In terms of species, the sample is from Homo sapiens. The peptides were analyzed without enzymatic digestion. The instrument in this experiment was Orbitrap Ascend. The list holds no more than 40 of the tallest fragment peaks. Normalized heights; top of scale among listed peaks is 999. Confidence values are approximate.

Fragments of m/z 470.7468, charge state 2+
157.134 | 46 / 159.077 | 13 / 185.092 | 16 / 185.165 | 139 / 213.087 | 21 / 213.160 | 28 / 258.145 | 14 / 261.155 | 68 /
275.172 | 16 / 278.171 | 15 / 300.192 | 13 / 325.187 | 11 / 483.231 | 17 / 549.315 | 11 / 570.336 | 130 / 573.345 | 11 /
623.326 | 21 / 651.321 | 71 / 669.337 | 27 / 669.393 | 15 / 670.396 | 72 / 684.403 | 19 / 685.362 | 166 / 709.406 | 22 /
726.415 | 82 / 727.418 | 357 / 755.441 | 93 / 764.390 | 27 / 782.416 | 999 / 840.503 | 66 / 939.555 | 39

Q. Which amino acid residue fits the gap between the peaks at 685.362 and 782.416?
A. Peak-to-peak difference 97.054; matches proline (P), residue mass 97.053.

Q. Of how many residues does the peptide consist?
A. Peptide length = 9 residues.

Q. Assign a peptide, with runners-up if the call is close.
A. SAPDNRPAL
Reliability: 99%

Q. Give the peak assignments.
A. y7 (782.416), y6 (685.362), y5 (570.336), int(PDNRPA) (651.321), int(PD) (213.087), int(PDNR) (483.231), int(PD-CO) (185.092), b2 (159.077), y3 (300.192)